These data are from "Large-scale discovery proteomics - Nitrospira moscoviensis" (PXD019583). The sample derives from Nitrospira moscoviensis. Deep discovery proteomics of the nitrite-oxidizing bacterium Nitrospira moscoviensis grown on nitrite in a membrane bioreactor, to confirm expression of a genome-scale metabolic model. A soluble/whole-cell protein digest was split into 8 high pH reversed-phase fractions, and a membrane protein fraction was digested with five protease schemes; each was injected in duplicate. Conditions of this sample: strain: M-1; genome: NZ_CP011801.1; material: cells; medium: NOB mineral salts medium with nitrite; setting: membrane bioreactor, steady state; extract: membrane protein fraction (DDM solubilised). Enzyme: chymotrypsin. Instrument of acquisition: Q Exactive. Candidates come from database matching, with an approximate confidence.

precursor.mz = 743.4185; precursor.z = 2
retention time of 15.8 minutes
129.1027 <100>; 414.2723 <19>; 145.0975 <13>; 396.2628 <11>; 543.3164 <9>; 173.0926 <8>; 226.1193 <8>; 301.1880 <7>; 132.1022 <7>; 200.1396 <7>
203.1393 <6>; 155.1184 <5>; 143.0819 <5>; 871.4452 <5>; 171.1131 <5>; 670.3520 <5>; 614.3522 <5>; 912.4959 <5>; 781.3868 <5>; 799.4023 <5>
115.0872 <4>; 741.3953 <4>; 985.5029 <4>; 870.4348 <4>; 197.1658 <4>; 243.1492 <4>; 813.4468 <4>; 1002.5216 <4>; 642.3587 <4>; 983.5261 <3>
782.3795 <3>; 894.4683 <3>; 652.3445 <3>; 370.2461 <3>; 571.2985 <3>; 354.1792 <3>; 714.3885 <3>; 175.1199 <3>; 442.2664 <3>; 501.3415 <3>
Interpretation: TAKLEAEQNKVAAL
Conf.: firm, 99%
PTMs: none
Chemical formula: C64H112N18O22
Monoisotopic mass: 1484.8199 Da
Bonds covered: 8 of 13
Residues whose order the peaks leave open: T1-A2, E7-N9, K10-A12
Explained peaks:
414.2723	b4+
145.0975	a2+
396.2628	b4-H2O+
543.3164	b5+
173.0926	b2+
301.1880	b3+
132.1022	y1+
203.1393	y2+
614.3522	b6+
985.5029	b9+
642.3587	b12++
370.2461	int KVAA
442.2664	int AKLE
501.3415	y5+